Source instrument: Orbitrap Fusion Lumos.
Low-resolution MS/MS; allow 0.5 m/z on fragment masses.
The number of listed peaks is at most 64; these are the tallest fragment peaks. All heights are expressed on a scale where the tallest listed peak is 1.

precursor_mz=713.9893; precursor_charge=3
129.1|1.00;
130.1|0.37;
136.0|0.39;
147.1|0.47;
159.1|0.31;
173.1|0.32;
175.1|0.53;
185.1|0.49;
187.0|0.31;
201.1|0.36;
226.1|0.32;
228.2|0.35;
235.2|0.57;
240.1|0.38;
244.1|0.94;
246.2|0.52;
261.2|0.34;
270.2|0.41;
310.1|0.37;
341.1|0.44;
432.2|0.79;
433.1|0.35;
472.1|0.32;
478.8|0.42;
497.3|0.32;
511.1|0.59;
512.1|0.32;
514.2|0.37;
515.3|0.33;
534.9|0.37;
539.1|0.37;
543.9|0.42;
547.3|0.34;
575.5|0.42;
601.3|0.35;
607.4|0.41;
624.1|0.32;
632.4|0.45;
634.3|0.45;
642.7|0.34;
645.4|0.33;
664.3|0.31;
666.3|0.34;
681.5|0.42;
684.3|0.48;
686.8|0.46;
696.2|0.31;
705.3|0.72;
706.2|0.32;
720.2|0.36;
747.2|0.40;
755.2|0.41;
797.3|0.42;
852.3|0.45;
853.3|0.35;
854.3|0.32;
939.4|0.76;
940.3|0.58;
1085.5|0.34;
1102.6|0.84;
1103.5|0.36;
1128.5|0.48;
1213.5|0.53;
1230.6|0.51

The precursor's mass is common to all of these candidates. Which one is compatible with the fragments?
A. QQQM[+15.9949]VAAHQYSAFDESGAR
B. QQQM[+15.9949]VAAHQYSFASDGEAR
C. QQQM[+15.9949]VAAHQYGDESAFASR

Final answer: B, QQQM[+15.9949]VAAHQYSFASDGEAR.

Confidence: secure, 99%
Fragment assignments:
1102.6	y10
432.2	y4
939.4	y9
705.3	y7
940.3	y9 isotope
175.1	y1
246.2	y2
1230.6	y11
684.3	y12^2
852.3	y8
634.3	y6
797.3	b14^2
136.0	imm Y
1103.5	y10 isotope
720.2	y13^2
601.3	b10^2
228.2	y2-H2O
547.3	y5
706.2	y7 isotope